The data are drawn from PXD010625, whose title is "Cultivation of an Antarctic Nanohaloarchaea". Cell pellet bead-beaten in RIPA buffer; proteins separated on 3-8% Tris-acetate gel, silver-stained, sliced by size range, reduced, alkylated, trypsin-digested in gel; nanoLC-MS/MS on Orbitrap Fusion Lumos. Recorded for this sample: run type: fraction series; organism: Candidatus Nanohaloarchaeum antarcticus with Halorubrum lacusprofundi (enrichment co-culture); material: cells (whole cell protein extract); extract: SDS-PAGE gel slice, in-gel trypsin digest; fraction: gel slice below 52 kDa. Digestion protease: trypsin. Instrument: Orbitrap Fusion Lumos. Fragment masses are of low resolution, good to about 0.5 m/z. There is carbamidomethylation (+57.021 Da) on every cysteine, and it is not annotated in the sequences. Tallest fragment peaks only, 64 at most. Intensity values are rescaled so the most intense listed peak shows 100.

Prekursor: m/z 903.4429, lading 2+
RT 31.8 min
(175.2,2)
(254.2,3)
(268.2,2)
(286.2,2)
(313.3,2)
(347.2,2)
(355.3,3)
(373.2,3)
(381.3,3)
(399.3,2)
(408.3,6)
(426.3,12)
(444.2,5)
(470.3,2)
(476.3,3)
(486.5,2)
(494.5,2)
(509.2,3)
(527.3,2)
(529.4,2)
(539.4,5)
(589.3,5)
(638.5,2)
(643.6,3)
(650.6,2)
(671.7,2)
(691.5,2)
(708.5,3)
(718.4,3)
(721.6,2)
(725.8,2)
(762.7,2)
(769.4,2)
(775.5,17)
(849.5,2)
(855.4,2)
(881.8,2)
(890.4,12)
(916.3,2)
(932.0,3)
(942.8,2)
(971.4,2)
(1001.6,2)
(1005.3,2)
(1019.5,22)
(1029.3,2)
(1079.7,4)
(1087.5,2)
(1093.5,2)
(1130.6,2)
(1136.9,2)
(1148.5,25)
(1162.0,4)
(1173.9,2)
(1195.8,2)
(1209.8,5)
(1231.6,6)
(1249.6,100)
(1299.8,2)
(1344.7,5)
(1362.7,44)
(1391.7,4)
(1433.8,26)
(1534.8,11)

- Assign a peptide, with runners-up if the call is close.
  GTLTAITEEDGELEATR, 0.99

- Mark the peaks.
  1249.6 y11 | 1362.7 y12 | 1433.8 y13 | 1148.5 y10 | 1019.5 y9 | 775.5 y7 | 890.4 y8 | 426.3 b5-H2O | 1534.8 y14 | 1231.6 y11-H2O | 1344.7 y12-H2O | 444.2 b5 | 589.3 y5 | 539.4 b6-H2O | 355.3 b4-H2O | 254.2 b3-H2O | 476.3 y4 | 718.4 y6 | 373.2 b4 | 529.4 a6 | 769.4 b8-H2O | 1130.6 y10-H2O | 1001.6 y9-H2O | 347.2 y3 | 175.2 y1

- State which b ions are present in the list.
  b4 and b5.

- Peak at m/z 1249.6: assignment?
  m/z 1249.6 corresponds to y11, i.e. the last 11 residues (TEEDGELEATR), charge 1+.